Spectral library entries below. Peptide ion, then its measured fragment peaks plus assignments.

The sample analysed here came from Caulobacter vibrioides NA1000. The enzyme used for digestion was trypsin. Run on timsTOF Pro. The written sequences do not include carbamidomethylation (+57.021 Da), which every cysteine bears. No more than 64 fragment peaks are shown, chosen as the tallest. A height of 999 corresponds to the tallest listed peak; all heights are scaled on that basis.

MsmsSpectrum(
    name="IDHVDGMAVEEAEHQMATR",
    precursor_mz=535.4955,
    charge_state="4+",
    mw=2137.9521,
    peaks={
    199.087: 49,
    226.140: 62,
    241.495: 53,
    290.635: (60, "b5++"),
    302.109: 56,
    323.131: 46,
    330.126: 53,
    347.169: 82,
    347.200: (51, "y3"),
    353.134: 54,
    366.177: (53, "b3"),
    372.682: 166,
    393.169: 54,
    406.190: 51,
    419.193: 54,
    439.214: 47,
    447.237: (49, "b4-H2O"),
    465.245: (68, "b4"),
    472.219: (109, "y8++"),
    472.726: 197,
    478.244: (130, "y4"),
    480.237: 106,
    493.177: 55,
    516.568: 51,
    520.166: 54,
    527.743: (54, "y9-H2O++"),
    528.171: 116,
    528.234: (152, "y9-NH3++"),
    552.211: 108,
    580.252: 53,
    581.271: 58,
    583.760: 56,
    589.275: (119, "y5-NH3"),
    590.256: 50,
    592.260: (573, "y10-H2O++"),
    595.238: 99,
    597.244: 69,
    601.298: 57,
    606.306: (353, "y5"),
    608.310: 72,
    611.254: 64,
    613.267: 49,
    633.785: 67,
    637.294: (380, "b6"),
    637.950: 61,
    650.801: (187, "y11++"),
    655.245: 130,
    688.395: 67,
    693.333: 59,
    697.876: 52,
    726.286: 214,
    740.339: (156, "a7"),
    743.358: (411, "y6"),
    768.336: (388, "b7"),
    777.433: 50,
    839.339: 48,
    839.371: (353, "b8"),
    841.373: 98,
    872.393: (124, "y7"),
    872.416: 80,
    1072.480: (94, "y9"),
    1201.525: (999, "y10"),
    1301.603: 227,
    1371.623: (563, "y12")
}
)
Certainty: very high

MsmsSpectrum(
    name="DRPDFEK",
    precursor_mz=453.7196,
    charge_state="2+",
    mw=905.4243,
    peaks={
    241.141: 74,
    255.099: 16,
    255.109: (56, "b2-NH3"),
    258.142: (129, "y2-H2O"),
    272.130: (55, "b2"),
    297.202: 79,
    302.148: 87,
    318.658: 71,
    369.134: 38,
    369.186: (90, "b3"),
    395.194: 111,
    396.207: (156, "y6++"),
    396.246: 17,
    413.165: 99,
    423.220: (68, "y3"),
    461.208: 65,
    467.195: (74, "b4-NH3"),
    471.188: 53,
    471.233: 47,
    483.240: 49,
    484.214: (999, "b4"),
    484.242: 116,
    489.201: 26,
    490.203: 34,
    507.238: 46,
    541.273: 65,
    544.251: 62,
    548.229: 51,
    561.269: 31,
    583.296: 60,
    585.295: 31,
    587.262: 40,
    601.345: 37,
    603.287: (108, "a5"),
    605.761: 40,
    614.272: 71,
    617.297: (53, "y5-H2O"),
    617.313: 46,
    630.357: 57,
    631.273: 368,
    631.283: (507, "b5"),
    635.291: (165, "y5"),
    645.291: 71,
    649.308: 101,
    662.326: 42,
    681.379: 57,
    700.292: 54,
    722.313: 55,
    732.333: (247, "a6"),
    760.323: (662, "b6"),
    777.359: 156,
    778.307: 57
}
)
Certainty: very high

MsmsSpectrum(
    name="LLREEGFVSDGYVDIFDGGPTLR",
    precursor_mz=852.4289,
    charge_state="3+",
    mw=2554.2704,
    peaks={
    305.168: 34,
    336.118: (52, "internal-DGY"),
    360.120: 32,
    376.190: (40, "internal-DIF"),
    378.165: (43, "internal-YVD"),
    472.769: (34, "b8++"),
    475.258: (40, "internal-VDIF"),
    486.304: (288, "y4"),
    491.213: (35, "internal-DIFD"),
    522.219: 56,
    543.324: (191, "y5"),
    545.783: (35, "y10++"),
    550.212: 81,
    564.779: (41, "b10-H2O++"),
    573.796: (48, "b10++"),
    574.293: 70,
    590.283: 70,
    595.313: (71, "y11++"),
    600.346: (593, "y6"),
    602.302: (178, "b11++"),
    632.820: 56,
    637.239: 46,
    641.359: (57, "b5"),
    674.832: (87, "b12-H2O++"),
    685.855: 37,
    698.377: (49, "b6"),
    705.857: 34,
    715.372: (659, "y7"),
    733.375: (56, "b13++"),
    750.329: 76,
    777.391: 45,
    817.376: 35,
    827.428: (35, "b7-H2O"),
    845.448: (230, "b7"),
    854.062: 41,
    862.440: (999, "y8"),
    868.385: 34,
    944.520: (303, "b8"),
    945.555: 38,
    975.529: (303, "y9"),
    997.971: (36, "b18-H2O++"),
    1031.552: (69, "b9"),
    1090.554: (553, "y10"),
    1146.586: (89, "b10"),
    1189.619: (166, "y11"),
    1192.638: 36,
    1203.607: (67, "b11"),
    1204.618: (92, "b11 13C"),
    1267.596: 75,
    1320.656: 64,
    1338.670: (306, "a12"),
    1366.651: 52,
    1366.667: (399, "b12"),
    1447.713: (86, "b13-H2O"),
    1466.736: 225,
    1563.747: (78, "b14-NH3"),
    1580.761: (786, "b14"),
    1665.846: (210, "a15"),
    1693.840: (284, "b15"),
    1955.932: (297, "b17"),
    2013.953: 59,
    2052.977: (74, "b19-NH3"),
    2070.990: 66,
    2537.253: 277
}
)
Certainty: very high

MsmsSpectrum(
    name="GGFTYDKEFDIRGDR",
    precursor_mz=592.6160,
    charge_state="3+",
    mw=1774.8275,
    peaks={
    221.127: 17,
    231.111: 21,
    262.117: (24, "b3"),
    287.093: 35,
    287.101: 16,
    308.678: (235, "y5++"),
    313.231: 17,
    329.154: (16, "y3-H2O"),
    345.148: 26,
    347.166: (19, "y3"),
    439.725: (21, "y7++"),
    443.222: 15,
    451.677: 19,
    472.179: 16,
    481.230: 18,
    485.698: 20,
    490.315: 22,
    495.741: (18, "y8-NH3++"),
    504.246: (29, "y8++"),
    508.225: (17, "b5-H2O"),
    512.297: 21,
    521.237: 35,
    529.748: 20,
    532.591: 17,
    551.270: 19,
    576.642: 22,
    580.917: 19,
    586.944: (73, "precursor-NH3+++"),
    594.680: 18,
    600.297: 17,
    608.293: 21,
    619.306: 18,
    668.322: 26,
    669.620: 15,
    671.823: 33,
    689.355: 16,
    697.315: 16,
    704.342: 16,
    706.352: 17,
    720.824: 19,
    728.369: 18,
    728.865: 40,
    731.377: (68, "y6"),
    757.869: (168, "y12++"),
    759.369: 16,
    771.368: 17,
    779.393: 30,
    783.879: 18,
    861.405: (19, "y7-NH3"),
    900.371: 35,
    1135.588: (167, "y9"),
    1160.479: (66, "b10"),
    1195.571: 30,
    1250.614: (222, "y10"),
    1257.578: 25,
    1413.676: (215, "y11"),
    1514.719: (132, "y12"),
    1553.794: 49,
    1602.727: 65,
    1655.829: 65,
    1661.798: (79, "y13"),
    1718.830: (75, "y14"),
    1757.825: 112,
    1775.834: (999, "precursor")
}
)
Certainty: very high